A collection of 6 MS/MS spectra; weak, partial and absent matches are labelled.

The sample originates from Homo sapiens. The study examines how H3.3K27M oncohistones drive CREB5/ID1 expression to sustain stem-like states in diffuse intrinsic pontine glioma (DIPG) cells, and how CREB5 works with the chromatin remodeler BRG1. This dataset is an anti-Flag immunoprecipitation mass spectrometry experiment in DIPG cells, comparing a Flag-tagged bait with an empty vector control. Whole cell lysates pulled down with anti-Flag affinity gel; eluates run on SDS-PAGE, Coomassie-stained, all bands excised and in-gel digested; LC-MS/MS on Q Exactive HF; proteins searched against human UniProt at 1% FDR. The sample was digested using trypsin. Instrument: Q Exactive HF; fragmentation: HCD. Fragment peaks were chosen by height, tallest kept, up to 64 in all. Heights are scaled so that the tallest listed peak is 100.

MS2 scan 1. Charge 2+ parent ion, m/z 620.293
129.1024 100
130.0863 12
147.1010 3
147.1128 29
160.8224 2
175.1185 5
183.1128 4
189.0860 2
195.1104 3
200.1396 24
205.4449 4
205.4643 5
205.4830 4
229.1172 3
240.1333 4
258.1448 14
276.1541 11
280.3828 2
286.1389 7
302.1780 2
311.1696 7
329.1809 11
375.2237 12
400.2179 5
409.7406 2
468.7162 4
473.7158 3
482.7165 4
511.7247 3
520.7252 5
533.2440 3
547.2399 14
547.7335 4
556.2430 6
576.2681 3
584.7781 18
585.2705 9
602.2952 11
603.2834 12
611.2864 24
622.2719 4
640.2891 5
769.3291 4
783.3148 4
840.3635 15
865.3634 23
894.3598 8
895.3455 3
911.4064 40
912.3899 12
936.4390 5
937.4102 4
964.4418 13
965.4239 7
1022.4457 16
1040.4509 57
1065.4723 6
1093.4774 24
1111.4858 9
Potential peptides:
  AKEAAEQDVEK with a sodium ion in place of a proton (+21.982 Da); the site is not settled, probability 0.90
Taxon: Homo sapiens
Observed mass: 1238.571 Da
Matched peaks:
147.1128 → y1 +K
276.1541 → y2 +E
375.2237 → y3 +V
640.2891 → y5 +QD[+21.9819]
769.3291 → y6 +E
840.3635 → y7 +A
911.4064 → y8 +A
1040.4509 → y9 +E
520.7252 → y9^2
584.7781 → y10^2 +K
200.1396 → b2 +AK
329.1809 → b3 +E
400.2179 → b4 +A
865.3634 → b8
964.4418 → b9 +V
482.7165 → b9^2
1093.4774 → b10 +E
547.2399 → b10^2
129.1024 → y1-H2O
130.0863 → y1-NH3
258.1448 → y2-H2O
622.2719 → y5-H2O
1022.4457 → y9-H2O
511.7247 → y9-H2O^2
576.2681 → y10-NH3^2
183.1128 → b2-NH3
311.1696 → b3-H2O
473.7158 → b9-H2O^2
936.4390 → a9
1065.4723 → a10
611.2864 → parent-H2O^2
229.1172 → VE internal

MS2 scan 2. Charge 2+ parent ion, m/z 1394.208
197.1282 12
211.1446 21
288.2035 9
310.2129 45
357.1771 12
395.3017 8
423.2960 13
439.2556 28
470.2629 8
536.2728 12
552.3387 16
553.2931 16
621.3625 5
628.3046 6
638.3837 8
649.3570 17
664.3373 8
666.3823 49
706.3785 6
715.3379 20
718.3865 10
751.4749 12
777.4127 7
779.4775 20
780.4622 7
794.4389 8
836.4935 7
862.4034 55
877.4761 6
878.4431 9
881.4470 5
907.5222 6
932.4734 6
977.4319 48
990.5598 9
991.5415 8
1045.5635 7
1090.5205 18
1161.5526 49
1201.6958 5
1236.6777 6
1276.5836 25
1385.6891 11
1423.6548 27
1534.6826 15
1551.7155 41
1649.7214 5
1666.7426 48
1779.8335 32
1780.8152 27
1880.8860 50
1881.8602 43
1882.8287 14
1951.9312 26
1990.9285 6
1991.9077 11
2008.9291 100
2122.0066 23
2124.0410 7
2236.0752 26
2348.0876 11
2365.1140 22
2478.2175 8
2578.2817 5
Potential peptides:
  IPVIENLGATLDQFDAIDFSD[-18.0106]NEIR, probability 0.60
  IPVIENLGATLDQFDAIDFSDNE[-18.0106]IR, probability 0.25
The fragments leave the site open.
Taxon: Homo sapiens
Observed mass: 2786.401 Da
Matched peaks, assuming the first:
288.2035 → y2 +IR
628.3046 → y5 +D[-18.0106]NE
715.3379 → y6 +S
862.4034 → y7 +F
977.4319 → y8 +D
1090.5205 → y9 +I
1161.5526 → y10 +A
1276.5836 → y11 +D
1423.6548 → y12 +F
1551.7155 → y13 +Q
1666.7426 → y14 +D
1779.8335 → y15 +L
1880.8860 → y16 +T
1951.9312 → y17 +A
2008.9291 → y18 +G
2122.0066 → y19 +L
2236.0752 → y20 +N
2365.1140 → y21 +E
2478.2175 → y22 +I
211.1446 → b2 +IP
310.2129 → b3 +V
423.2960 → b4 +I
552.3387 → b5 +E
666.3823 → b6 +N
779.4775 → b7 +L
836.4935 → b8 +G
907.5222 → b9 +A
1236.6777 → b12 +TLD
1534.6826 → y13-NH3
1649.7214 → y14-NH3
1990.9285 → y18-H2O
1991.9077 → y18-NH3
2348.0876 → y21-NH3
649.3570 → b6-NH3
990.5598 → b10-H2O
991.5415 → b10-NH3
395.3017 → a4
751.4749 → a7
1385.6891 → parent-NH3^2
197.1282 → PV internal
357.1771 → IEN internal
439.2556 → PVIE internal
470.2629 → IENL internal

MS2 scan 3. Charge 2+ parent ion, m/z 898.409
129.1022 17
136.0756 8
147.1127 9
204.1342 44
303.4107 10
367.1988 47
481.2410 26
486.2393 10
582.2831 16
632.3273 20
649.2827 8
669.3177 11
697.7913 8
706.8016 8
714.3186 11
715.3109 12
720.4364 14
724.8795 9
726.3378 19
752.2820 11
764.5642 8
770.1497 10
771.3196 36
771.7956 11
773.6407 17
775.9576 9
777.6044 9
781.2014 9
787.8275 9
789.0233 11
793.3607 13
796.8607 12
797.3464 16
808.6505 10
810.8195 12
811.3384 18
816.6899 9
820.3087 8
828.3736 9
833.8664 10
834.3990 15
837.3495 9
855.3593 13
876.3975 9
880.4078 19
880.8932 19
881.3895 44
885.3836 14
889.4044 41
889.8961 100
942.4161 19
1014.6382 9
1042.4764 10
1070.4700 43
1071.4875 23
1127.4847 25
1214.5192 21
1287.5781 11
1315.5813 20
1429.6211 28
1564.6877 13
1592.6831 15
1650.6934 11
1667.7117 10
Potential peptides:
  GNR[+14.0157]GSGGGGGGGGQGSTNYGK, probability 0.80
Observed mass: 1794.803 Da
Matched peaks:
147.1127 → y1 +K
204.1342 → y2 +G
367.1988 → y3 +Y
481.2410 → y4 +N
582.2831 → y5 +T
669.3177 → y6 +S
726.3378 → y7 +G
486.2393 → b5
714.3186 → b9
828.3736 → b11 +GG
885.3836 → b12 +G
942.4161 → b13 +G
1070.4700 → b14 +Q
1127.4847 → b15 +G
1214.5192 → b16 +S
1315.5813 → b17 +T
1429.6211 → b18 +N
715.3109 → b18^2
1592.6831 → b19 +Y
129.1022 → y1-H2O
811.3384 → b11-NH3
649.2827 → b17-H2O^2
706.8016 → b18-NH3^2
787.8275 → b19-H2O^2
1042.4764 → a14
1287.5781 → a17
1564.6877 → a19
889.4044 → parent-H2O^2
889.8961 → parent-NH3^2
136.0756 → immonium Y

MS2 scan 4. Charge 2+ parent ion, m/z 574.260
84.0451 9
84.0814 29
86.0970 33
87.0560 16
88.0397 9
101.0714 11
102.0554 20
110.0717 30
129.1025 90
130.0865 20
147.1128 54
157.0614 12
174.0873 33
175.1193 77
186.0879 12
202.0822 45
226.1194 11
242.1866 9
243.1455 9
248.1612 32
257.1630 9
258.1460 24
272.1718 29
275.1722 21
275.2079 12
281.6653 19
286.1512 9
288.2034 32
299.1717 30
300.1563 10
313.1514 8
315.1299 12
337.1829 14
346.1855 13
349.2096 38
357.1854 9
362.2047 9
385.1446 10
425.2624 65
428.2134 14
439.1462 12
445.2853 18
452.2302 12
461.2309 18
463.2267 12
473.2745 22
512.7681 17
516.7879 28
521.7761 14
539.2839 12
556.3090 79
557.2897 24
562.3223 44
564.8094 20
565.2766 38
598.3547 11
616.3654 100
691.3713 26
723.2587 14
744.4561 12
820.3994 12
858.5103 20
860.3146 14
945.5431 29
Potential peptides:
  ED[-18.0106]TEEHHLR, probability 0.55
  E[-18.0106]DTEEHHLR, probability 0.20
  EDT[-18.0106]EEHHLR, probability 0.10
The fragments leave the site open.
Observed mass: 1146.505 Da
Matched peaks, assuming the first:
175.1193 → y1 +R
288.2034 → y2 +L
425.2624 → y3 +H
562.3223 → y4 +H
281.6653 → y4^2
346.1855 → y5^2 +E
820.3994 → y6 +E
461.2309 → y7^2 +T
723.2587 → b6
860.3146 → b7 +H
337.1829 → y5-H2O^2
452.2302 → y7-H2O^2
439.1462 → b4-H2O
102.0554 → a1
84.0451 → immonium E-H2O
86.0970 → immonium L/I
110.0717 → immonium H

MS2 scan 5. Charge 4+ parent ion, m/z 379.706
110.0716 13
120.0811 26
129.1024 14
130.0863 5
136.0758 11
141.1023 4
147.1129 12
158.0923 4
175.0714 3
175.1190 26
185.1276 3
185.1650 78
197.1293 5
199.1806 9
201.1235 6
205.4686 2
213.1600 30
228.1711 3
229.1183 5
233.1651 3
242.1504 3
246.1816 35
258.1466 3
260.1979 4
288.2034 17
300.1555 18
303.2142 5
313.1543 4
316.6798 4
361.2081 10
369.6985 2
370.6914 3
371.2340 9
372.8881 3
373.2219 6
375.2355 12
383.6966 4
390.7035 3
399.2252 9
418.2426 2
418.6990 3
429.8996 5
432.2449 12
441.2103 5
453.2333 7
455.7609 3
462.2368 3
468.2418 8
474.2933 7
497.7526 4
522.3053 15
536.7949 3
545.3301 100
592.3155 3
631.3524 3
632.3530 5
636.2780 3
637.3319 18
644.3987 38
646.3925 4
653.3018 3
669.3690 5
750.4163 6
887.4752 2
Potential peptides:
  LDSQK[+57.0215]HIDFSLR, probability 0.40
  LDSQKH[+57.0215]IDFSLR, probability 0.20
  [+57.0215]-LDSQKHIDFSLR, probability 0.10
The fragments leave the site open.
Observed mass: 1514.795 Da
Matched peaks, assuming the first:
175.1190 → y1 +R
288.2034 → y2 +L
375.2355 → y3 +S
522.3053 → y4 +F
637.3319 → y5 +D
750.4163 → y6 +I
887.4752 → y7 +H
536.7949 → y8^2 +K[+57.0215]
429.8996 → y10^3 +SQ
468.2418 → y11^3 +D
229.1183 → b2 +LD
383.6966 → b6^2
497.7526 → b8^2 +ID
158.0923 → y1-NH3
592.3155 → y9-NH3^2
201.1235 → a2
110.0716 → immonium H
120.0811 → immonium F

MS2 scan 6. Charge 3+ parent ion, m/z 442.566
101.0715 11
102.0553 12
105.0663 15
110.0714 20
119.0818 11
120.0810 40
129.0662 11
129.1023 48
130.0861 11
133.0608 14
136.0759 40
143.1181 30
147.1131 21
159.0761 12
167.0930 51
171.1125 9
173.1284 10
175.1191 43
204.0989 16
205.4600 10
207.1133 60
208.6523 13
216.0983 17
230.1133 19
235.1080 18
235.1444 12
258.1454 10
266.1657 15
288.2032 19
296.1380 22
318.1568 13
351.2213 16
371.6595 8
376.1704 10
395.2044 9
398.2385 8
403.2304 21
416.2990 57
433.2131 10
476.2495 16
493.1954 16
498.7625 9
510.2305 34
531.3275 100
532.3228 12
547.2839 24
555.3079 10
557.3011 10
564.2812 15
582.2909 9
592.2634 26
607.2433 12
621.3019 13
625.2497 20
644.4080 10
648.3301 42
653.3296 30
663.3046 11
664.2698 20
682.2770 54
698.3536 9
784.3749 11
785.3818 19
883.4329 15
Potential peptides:
  H[+57.0215]TVDDGLDIRK, probability 0.65
  [+57.0215]-HTVDDGLDIRK, probability 0.05
The fragments leave the site open.
Observed mass: 1324.676 Da
Matched peaks, assuming the first:
147.1131 → y1 +K
416.2990 → y3 +IR
208.6523 → y3^2
531.3275 → y4 +D
266.1657 → y4^2
644.4080 → y5 +L
351.2213 → y6^2 +G
296.1380 → b2 +H[+57.0215]T
395.2044 → b3 +V
510.2305 → b4 +D
625.2497 → b5 +D
682.2770 → b6 +G
129.1023 → y1-H2O
130.0861 → y1-NH3
557.3011 → y10-H2O^2
607.2433 → b5-H2O
664.2698 → b6-H2O
167.0930 → a1
110.0714 → immonium H